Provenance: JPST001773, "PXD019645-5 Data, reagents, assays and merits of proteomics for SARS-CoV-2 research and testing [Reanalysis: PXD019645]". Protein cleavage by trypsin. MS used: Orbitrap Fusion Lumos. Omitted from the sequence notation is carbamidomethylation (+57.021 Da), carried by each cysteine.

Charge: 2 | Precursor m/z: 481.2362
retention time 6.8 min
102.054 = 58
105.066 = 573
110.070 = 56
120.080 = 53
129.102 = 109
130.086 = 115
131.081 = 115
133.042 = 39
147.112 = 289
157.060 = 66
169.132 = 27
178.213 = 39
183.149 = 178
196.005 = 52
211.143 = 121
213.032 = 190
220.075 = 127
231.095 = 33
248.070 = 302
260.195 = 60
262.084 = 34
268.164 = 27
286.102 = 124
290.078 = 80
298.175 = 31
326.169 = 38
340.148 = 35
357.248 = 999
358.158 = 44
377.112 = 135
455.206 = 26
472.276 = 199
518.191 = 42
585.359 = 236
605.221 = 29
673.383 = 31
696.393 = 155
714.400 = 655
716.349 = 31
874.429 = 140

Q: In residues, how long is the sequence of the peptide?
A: 8 residues.

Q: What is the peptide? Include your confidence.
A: SCEIDPIK
Certainty: almost certain, 99%

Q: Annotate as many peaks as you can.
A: y3+ = 357.25, y6+ = 714.40, b2+ = 248.07, y1+ = 147.11, y5+ = 585.36, y4+ = 472.28, internal-PI-CO = 183.15, y6-H2O+ = 696.39, y7+ = 874.43, b3+ = 377.11, a2+ = 220.08, internal-PI = 211.14, y1-NH3+ = 130.09, y1-H2O+ = 129.10, internal-CE = 290.08, y2+ = 260.20, E immonium = 102.05, internal-EID = 358.16, internal-CEID = 518.19, C(cam) immonium = 133.04, internal-IDP = 326.17, internal-EID-H2O = 340.15, internal-CE-CO = 262.08, b5+ = 605.22

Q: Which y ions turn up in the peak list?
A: y1, y2, y3, y4, y5, y6 and y7.

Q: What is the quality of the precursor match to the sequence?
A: Taking 481.2366 as the calculated m/z, the error equals -0.8 ppm.

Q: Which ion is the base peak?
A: Peak at m/z 357.248, assigned y3+: the last 3 residues (PIK), charge 1+.